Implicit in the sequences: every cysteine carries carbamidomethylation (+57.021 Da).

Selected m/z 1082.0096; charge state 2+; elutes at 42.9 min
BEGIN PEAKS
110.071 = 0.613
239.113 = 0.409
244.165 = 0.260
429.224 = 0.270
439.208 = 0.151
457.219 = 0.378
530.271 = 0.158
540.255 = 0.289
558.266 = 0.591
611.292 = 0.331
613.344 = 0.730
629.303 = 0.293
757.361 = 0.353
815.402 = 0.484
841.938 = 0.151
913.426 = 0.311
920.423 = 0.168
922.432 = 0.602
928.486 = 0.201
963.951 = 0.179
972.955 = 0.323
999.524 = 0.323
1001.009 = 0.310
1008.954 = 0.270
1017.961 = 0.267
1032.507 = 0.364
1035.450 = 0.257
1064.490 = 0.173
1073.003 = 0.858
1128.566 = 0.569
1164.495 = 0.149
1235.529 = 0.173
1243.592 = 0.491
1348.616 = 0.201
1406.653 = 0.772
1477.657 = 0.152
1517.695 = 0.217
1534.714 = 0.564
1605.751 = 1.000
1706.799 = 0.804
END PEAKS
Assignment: AFTHTAQYDEAISDYFRK
Probability: 99%
Modified residues: none; Precursor error: -1.0 ppm; Protein's organism: Homo sapiens; Order not shown by the fragments: A1-F2, S13-D14, Y15-R17
Fragment ions:
613.344  y4
815.402  y6
928.486  y7
999.524  y8
1128.566  y9
1243.592  y10
1406.653  y11
1534.714  y12
1605.751  y13
1706.799  y14
922.432  y15²⁺
972.955  y16²⁺
457.219  b4
558.266  b5
629.303  b6
757.361  b7
920.423  b8
1035.450  b9
1164.495  b10
1235.529  b11
1348.616  b12
1008.954  b17²⁺
1517.695  y12-NH3
913.426  y15-H2O²⁺
963.951  y16-H2O²⁺
439.208  b4-H2O
540.255  b5-H2O
611.292  b6-H2O
429.224  a4
530.271  a5
1073.003  precursor-H2O²⁺
239.113  internal-TH
110.071  imm H

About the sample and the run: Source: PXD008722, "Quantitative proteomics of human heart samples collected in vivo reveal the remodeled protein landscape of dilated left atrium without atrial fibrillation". Organism(s): Homo sapiens. Recorded for this sample: material: right atrium biopsy; clinical group: mitral valve regurgitation; fraction: 11. Enzyme used for proteolysis: trypsin. Instrument: Q Exactive (fragmentation by HCD).